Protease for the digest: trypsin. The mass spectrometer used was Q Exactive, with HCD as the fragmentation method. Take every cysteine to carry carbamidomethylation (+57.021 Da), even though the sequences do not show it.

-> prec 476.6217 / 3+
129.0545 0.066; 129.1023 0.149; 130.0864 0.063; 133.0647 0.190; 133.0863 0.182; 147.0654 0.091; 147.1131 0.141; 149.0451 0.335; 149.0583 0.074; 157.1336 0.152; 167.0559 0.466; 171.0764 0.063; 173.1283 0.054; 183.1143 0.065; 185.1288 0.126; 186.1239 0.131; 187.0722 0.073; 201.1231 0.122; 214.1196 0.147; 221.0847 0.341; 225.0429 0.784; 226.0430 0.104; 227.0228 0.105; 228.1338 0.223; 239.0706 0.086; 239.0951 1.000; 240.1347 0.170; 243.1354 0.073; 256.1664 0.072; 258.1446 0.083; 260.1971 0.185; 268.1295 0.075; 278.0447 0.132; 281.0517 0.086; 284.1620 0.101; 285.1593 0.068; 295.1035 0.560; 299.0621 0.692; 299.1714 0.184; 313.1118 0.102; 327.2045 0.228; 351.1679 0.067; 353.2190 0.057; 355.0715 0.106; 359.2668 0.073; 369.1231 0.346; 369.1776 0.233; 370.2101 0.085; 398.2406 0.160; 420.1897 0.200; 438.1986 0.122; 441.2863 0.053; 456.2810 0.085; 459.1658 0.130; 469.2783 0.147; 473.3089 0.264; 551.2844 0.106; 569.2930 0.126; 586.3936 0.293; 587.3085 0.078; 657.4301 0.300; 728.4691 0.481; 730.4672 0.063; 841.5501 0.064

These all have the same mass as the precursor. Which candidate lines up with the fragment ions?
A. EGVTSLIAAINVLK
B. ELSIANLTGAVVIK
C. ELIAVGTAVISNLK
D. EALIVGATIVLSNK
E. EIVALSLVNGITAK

A - EGVTSLIAAINVLK. The matched b and y ions number 10 for A, 5 for B, 3 for C, 1 for D and 2 for E.

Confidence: 99%
Annotation: y(1) = 147.1131, y(2) = 260.1971, y(3) = 359.2668, y(4) = 473.3089, y(5) = 586.3936, y(6) = 657.4301, y(7) = 728.4691, y(8) = 841.5501, b(2) = 187.0722, b(6) = 587.3085, y(1)-H2O = 129.1023, y(1)-NH3 = 130.0864, y(4)-NH3 = 456.2810, b(3)-H2O = 268.1295, b(4)-H2O = 369.1776, b(6)-H2O = 569.2930, a(3) = 258.1446, int. IAA = 256.1664, int. AIN = 299.1714, int. INV = 327.2045, int. AAIN = 370.2101, int. AINV = 398.2406